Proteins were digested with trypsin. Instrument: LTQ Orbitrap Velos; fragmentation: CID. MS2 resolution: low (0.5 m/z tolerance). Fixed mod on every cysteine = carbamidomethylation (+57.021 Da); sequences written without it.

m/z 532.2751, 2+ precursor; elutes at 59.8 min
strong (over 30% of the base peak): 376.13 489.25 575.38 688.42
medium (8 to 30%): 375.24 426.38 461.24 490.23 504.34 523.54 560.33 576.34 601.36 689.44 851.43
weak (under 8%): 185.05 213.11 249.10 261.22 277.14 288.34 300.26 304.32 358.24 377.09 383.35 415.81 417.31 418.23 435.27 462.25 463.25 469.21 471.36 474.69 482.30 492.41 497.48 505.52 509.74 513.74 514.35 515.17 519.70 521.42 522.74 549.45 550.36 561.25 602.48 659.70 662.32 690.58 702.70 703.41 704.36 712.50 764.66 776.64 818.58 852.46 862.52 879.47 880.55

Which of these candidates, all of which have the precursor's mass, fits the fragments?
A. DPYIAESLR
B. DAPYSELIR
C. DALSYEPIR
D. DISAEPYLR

A: DPYIAESLR.

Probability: 0.99
Fragment ions:
375.24: y3
504.34: y4
575.38: y5
688.42: y6
851.43: y7
426.38: y7++
213.11: b2
376.13: b3
489.25: b4
560.33: b5
185.05: a2
461.24: a4
523.54: parent-H2O++
377.09: b3 M+1
490.23: b4 M+1
505.52: y4 M+1
561.25: b5 M+1
576.34: y5 M+1
689.44: y6 M+1
852.46: y7 M+1